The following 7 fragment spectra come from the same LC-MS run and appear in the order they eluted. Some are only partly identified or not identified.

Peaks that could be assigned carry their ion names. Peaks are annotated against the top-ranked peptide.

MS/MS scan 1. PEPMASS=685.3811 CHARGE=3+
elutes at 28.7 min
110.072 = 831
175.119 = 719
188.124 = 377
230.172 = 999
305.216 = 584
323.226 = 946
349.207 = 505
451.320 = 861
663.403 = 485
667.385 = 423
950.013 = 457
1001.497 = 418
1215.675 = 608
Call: no reliable match
Precursor neutral mass: 2053.121 Da

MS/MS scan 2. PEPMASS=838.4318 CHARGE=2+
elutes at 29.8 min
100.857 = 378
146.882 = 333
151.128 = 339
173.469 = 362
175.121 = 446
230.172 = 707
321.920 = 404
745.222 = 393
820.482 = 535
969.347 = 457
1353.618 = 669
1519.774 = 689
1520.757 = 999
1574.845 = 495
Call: unknown
Precursor neutral mass: 1674.849 Da

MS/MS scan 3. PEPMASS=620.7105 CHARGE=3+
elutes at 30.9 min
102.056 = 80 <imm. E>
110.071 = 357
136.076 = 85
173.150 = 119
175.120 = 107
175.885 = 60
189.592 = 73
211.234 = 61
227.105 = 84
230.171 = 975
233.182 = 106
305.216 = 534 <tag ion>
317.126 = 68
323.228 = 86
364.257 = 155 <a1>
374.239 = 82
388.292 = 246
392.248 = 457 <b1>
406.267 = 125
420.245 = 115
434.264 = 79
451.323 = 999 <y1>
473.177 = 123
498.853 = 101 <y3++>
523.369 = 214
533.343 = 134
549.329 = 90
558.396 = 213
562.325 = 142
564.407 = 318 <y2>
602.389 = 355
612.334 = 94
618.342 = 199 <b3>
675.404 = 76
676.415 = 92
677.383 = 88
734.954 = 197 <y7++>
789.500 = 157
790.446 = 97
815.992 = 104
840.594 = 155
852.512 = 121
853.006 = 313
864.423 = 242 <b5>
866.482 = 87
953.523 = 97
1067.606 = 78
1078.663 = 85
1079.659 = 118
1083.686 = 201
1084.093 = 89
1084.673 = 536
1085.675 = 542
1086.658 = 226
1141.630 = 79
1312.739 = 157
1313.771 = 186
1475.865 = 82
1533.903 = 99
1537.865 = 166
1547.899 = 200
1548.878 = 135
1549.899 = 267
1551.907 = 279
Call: (+304.21)-SPEMDK(+304.21)LK(+304.21), likely, 80%; else anything else, unlikely, 20%
Precursor neutral mass: 1859.110 Da

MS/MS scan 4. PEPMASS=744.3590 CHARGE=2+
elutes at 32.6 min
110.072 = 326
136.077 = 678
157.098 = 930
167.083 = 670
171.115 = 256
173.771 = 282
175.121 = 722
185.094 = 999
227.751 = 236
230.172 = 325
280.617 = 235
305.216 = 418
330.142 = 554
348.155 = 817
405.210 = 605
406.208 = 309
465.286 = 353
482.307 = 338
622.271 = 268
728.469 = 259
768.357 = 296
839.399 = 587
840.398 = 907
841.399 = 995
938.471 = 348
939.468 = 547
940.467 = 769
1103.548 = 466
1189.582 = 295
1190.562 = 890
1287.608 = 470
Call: no reliable match
Precursor neutral mass: 1486.703 Da

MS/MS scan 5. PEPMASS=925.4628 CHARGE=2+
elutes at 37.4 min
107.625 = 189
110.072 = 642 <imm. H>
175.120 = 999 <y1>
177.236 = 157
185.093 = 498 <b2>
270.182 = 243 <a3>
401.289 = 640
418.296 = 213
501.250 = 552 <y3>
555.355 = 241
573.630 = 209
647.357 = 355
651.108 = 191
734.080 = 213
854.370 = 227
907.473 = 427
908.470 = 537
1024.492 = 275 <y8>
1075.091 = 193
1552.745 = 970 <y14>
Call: (+42.01)-AAIPSSGSLVATHDYYR, probable, 90%
Modifications: acetylation on the N-terminus | Bonds covered: 5 of 16 | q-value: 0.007 | Precursor neutral mass: 1848.911 Da

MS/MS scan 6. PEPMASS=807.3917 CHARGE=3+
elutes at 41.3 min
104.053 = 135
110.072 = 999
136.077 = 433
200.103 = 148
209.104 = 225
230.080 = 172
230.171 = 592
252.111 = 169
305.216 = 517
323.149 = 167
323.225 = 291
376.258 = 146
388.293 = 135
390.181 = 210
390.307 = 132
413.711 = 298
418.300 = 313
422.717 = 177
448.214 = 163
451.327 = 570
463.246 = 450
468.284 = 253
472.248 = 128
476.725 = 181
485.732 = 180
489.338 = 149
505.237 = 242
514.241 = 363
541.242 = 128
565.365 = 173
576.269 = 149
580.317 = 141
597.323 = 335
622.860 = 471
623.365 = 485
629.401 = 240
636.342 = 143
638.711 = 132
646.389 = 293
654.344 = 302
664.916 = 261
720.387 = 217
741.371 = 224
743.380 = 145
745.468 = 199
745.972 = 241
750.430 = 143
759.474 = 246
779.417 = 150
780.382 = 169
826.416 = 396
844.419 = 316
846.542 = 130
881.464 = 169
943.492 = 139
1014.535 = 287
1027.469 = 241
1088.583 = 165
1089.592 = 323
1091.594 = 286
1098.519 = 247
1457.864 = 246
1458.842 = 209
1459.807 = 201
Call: unassigned
Precursor neutral mass: 2419.153 Da

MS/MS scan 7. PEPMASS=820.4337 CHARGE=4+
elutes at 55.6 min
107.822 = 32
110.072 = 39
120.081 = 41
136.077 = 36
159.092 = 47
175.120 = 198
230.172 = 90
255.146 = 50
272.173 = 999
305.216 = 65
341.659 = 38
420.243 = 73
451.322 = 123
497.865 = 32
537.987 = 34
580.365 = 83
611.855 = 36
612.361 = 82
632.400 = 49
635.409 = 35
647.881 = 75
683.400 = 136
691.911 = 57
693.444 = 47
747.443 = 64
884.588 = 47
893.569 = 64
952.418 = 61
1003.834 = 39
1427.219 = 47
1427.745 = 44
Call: unidentified
Precursor neutral mass: 3277.706 Da

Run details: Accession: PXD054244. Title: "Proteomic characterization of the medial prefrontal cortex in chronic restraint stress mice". The sample was taken from Mus musculus. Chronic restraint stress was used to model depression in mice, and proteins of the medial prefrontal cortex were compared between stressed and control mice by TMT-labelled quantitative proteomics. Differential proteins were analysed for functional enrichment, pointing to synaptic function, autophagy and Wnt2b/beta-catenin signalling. The sample: material: medial prefrontal cortex. Enzyme: trypsin. The spectra were recorded on Orbitrap Fusion Lumos.